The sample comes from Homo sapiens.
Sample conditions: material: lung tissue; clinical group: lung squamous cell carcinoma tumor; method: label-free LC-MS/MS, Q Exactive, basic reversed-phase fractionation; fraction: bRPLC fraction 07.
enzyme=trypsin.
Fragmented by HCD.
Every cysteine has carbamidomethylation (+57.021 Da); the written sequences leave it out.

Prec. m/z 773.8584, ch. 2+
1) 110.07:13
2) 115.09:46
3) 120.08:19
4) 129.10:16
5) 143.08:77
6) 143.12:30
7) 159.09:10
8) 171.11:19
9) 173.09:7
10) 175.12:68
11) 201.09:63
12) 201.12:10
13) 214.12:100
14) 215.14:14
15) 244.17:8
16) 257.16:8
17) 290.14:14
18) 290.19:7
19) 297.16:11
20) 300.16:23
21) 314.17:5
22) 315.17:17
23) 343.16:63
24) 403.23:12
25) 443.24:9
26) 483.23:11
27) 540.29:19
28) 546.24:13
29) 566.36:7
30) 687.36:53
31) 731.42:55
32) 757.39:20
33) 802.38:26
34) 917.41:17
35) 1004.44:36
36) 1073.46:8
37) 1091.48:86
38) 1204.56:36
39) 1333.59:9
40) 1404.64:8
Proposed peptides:
1. [Carbamyl]-VAELSSDDFHLDR [99%]
Molecular formula: C65H99N19O25 | Monoisotopic mass: 1545.7060 Da | Precursor error: -2.4 ppm | Share of listed intensity explained: 77% | Backbone bonds with an ion: 12 of 12 | Species: Homo sapiens | Precursor neutral mass: 1545.702 Da
Labelled peaks:
  214.12 b2
  1091.48 y9
  143.08 b1
  175.12 y1
  343.16 b3
  201.09 AE internal
  687.36 y5
  115.09 a1
  1204.56 y10
  1004.44 y8
  802.38 y6
  540.29 y4
  120.08 Imm-F
  315.17 a3
  917.41 y7
  290.14 y2
  546.24 y9^2
  110.07 Imm-H
  403.23 y3
  201.12 LS internal
  1333.59 y11
  1404.64 y12
  1073.46 y9-H2O
  173.09 AE-CO internal
  314.17 AEL internal